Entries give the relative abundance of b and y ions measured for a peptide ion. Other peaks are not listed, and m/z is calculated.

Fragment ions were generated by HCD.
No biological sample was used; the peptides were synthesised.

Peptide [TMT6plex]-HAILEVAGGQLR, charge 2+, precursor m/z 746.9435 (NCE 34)
175.1190 40 y1
367.2291 100 b1
438.2662 87 b2
446.7763 13 b6²⁺
530.3045 13 y5
551.3503 60 b3
601.3416 13 y6
664.4344 27 b4
700.4100 33 y7
793.4769 40 b5
829.4526 27 y8
892.5453 20 b6
942.5367 47 y9
963.5825 13 b7
1055.6207 40 y10
1126.6578 73 y11
1205.6840 7 b10
1318.7681 7 b11

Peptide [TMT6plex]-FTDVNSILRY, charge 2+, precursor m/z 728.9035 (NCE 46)
182.0812 2 y1
338.1823 9 y2
377.2386 26 b1
451.2664 5 y3
478.2863 11 b2
564.3504 3 y4
593.3132 100 b3
651.3824 3 y5
692.3817 29 b4
765.4254 2 y6
806.4246 29 b5
864.4938 17 y7
893.4566 16 b6
979.5208 3 y8
1006.5406 1 b7
1080.5684 2 y9

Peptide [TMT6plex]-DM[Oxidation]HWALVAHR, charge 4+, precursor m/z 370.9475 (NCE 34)
156.5926 21 y2²⁺
175.1190 84 y1
192.1111 8 y3²⁺
241.6453 4 y4²⁺
298.1874 1 y5²⁺
312.1779 52 y2
315.1494 27 b3²⁺
345.1971 67 b1
383.2150 100 y3
408.1890 36 b4²⁺
443.7076 32 b5²⁺
482.2834 37 y4
492.2325 15 b2
500.2496 1 b6²⁺
595.3674 13 y5
629.2914 58 b3
666.4045 13 y6
852.4839 1 y7
886.4079 1 b5

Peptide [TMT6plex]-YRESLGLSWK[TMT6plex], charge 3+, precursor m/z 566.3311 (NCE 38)
275.1710 9 b2²⁺
281.6812 6 y2²⁺
325.1972 3 y3²⁺
339.6923 9 b3²⁺
376.2757 100 y1
383.2083 15 b4²⁺
393.2336 4 b1
439.7503 7 b5²⁺
468.2610 27 b6²⁺
524.8030 22 b7²⁺
562.3550 61 y2
568.3191 29 b8²⁺
649.3871 86 y3
661.3588 19 b9²⁺
819.4926 22 y5
878.4933 3 b5
932.5767 4 y6
935.5148 13 b6
1019.6087 4 y7
1048.5989 6 b7
1135.6309 6 b8

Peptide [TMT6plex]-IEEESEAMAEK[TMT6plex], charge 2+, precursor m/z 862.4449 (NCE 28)
343.2543 68 b1
376.2757 100 y1
472.2969 55 b2
505.3183 42 y2
576.3555 64 y3
601.3395 44 b3
707.3959 53 y4
730.3821 59 b4
778.4330 58 y5
817.4141 26 b5
907.4756 15 y6
946.4567 52 b6
994.5077 53 y7
1017.4938 53 b7
1123.5503 31 y8
1148.5343 33 b8
1219.5714 34 b9
1252.5929 32 y9
1348.6140 65 b10
1381.6355 56 y10

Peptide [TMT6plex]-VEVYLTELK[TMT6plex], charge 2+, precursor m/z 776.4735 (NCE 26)
329.2386 61 b1
376.2757 65 y1
458.2812 56 b2
489.3598 71 y2
557.3496 69 b3
618.4024 37 y3
719.4501 100 y4
720.4130 35 b4
832.5341 28 y5
833.4970 57 b5
995.5975 93 y6
1063.5873 37 b7
1094.6659 30 y7
1176.6714 33 b8
1223.7085 85 y8

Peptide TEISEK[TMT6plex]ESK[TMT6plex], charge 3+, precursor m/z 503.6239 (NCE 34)
231.0975 48 b2
376.2757 30 y1
463.3078 25 y2
475.3078 19 y4²⁺
539.8290 20 y5²⁺
583.3451 100 y6²⁺
592.3503 21 y3
639.8871 57 y7²⁺
704.4084 8 y8²⁺

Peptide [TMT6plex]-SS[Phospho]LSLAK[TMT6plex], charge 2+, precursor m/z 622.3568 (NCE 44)
317.2022 61 b1
376.2757 100 y1
447.3128 75 y2
484.2006 4 b2
560.3969 32 y3
647.4290 42 y4
760.5130 20 y5

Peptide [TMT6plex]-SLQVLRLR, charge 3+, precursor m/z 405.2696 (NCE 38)
175.1190 80 y1
222.6557 2 y3²⁺
279.1977 6 y4²⁺
288.2030 34 y2
317.2022 76 b1
328.7319 6 y5²⁺
392.7612 11 y6²⁺
430.2863 100 b2
444.3041 5 y3
449.3033 22 y7²⁺
463.8029 24 b6²⁺
557.3882 6 y4
558.3448 65 b3
656.4566 6 y5
657.4133 14 b4
770.4974 4 b5
784.5152 3 y6

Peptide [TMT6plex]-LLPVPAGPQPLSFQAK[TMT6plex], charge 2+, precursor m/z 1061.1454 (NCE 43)
343.2543 100 b1
376.2757 19 y1
447.3128 19 y2
456.3383 75 b2
553.3911 12 b3
575.3714 9 y3
652.4595 20 b4
722.4398 7 y4
809.4719 12 y5
820.5494 3 b6
877.5709 3 b7
922.5559 2 y6
1019.6087 19 y7
1102.6823 1 b9
1244.7201 2 y9
1301.7415 3 y10
1469.8314 3 y12

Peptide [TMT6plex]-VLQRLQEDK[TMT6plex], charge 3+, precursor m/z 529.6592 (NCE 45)
329.2386 72 b1
363.7448 8 b4²⁺
376.2757 100 y1
420.2869 4 b5²⁺
442.3227 58 b2
484.3161 4 b6²⁺
491.3027 35 y2
548.8375 7 b7²⁺
570.3813 31 b3
606.3509 20 b8²⁺
620.3453 31 y3
629.8694 6 y8²⁺
726.4824 3 b4
748.4039 19 y4
839.5665 3 b5
861.4879 18 y5
1211.6946 3 b8

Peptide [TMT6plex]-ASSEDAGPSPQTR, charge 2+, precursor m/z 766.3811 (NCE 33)
175.1190 14 y1
301.2073 22 b1
388.2393 9 b2
475.2714 5 b3
501.2780 7 y4
604.3140 12 b4
685.3628 8 y6
719.3409 99 b5
742.3842 14 y7
790.3781 16 b6
813.4213 100 y8
847.3995 17 b7
928.4483 13 y9
1031.4843 22 b9
1057.4908 4 y10
1144.5229 7 y11
1231.5549 12 y12

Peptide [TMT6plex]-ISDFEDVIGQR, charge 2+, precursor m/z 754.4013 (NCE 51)
175.1190 68 y1
303.1775 8 y2
343.2543 33 b1
360.1990 13 y3
430.2863 13 b2
473.2831 6 y4
545.3132 100 b3
572.3515 28 y5
687.3784 4 y6
692.3817 19 b4
821.4243 12 b5
936.4512 35 b6
963.4894 3 y8